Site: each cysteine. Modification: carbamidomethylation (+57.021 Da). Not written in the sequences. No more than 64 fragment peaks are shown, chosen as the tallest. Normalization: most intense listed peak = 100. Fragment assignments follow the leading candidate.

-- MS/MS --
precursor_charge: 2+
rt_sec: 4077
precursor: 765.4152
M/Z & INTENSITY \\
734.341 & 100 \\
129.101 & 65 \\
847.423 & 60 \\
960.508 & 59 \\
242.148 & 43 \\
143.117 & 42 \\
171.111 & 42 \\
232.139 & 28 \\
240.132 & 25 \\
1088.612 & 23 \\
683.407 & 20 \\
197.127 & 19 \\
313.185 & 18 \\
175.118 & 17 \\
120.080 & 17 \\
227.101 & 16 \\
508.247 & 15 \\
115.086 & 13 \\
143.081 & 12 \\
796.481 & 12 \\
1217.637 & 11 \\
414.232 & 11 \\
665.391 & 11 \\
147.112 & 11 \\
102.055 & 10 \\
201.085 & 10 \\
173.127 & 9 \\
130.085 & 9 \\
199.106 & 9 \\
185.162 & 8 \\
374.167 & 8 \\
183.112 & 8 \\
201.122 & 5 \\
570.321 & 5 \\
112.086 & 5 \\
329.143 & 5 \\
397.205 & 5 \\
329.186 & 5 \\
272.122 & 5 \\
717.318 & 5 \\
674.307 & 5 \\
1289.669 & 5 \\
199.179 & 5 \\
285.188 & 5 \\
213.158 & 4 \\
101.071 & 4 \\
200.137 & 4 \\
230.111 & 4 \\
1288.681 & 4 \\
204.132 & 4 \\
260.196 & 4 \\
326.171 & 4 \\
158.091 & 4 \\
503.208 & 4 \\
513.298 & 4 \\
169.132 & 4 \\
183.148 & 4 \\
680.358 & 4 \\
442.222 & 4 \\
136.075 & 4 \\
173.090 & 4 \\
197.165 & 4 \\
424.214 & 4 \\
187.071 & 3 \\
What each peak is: {"734.341": "y6", "847.423": "y7", "960.508": "y8", "242.148": "b3", "143.117": "a2", "171.111": "b2", "232.139": "y2", "1088.612": "y9", "683.407": "b7", "313.185": "b4", "175.118": "y1", "120.080": "Imm-F", "227.101": "PE internal", "508.247": "y4", "115.086": "AA-28 internal", "143.081": "AA internal", "796.481": "b8", "1217.637": "y10", "414.232": "a5", "665.391": "b7-18", "102.055": "Imm-E", "201.085": "AE internal", "199.106": "PE-28 internal", "374.167": "PEF internal", "570.321": "b6", "112.086": "Imm-R-17", "272.122": "AAE internal", "717.318": "y6-17", "285.188": "a4", "1288.681": "y11", "158.091": "y1-17", "503.208": "PEFE internal", "680.358": "y12(2+)", "442.222": "b5", "173.090": "AE-28 internal", "424.214": "y7(2+)", "187.071": "EG internal"}
Ranked matches:
1. GLAAEKLLPEFEGR [99%]
Molecular formula: C69H112N18O21
Calculated mass: 1528.8249 Da
Backbone bonds with an ion: 10 of 13
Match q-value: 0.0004
Protein match: Polyribonucleotide nucleotidyltransferase (pnp, Q8CJQ6)
Location: 300-313
Organism: Streptomyces coelicolor
Order not shown by the fragments: G1-L2, P9-E10, F11-E12

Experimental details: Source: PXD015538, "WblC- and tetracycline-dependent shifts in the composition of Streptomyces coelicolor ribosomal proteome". Sample: Streptomyces coelicolor A3(2). Sample conditions: strain: A3(2); material: 70S ribosome fraction; genotype: wblC deletion mutant; treatment: tetracycline; dose: 0.25 µg/ml; time: 2 h. Cleaved with trypsin. Acquired on Q Exactive with HCD.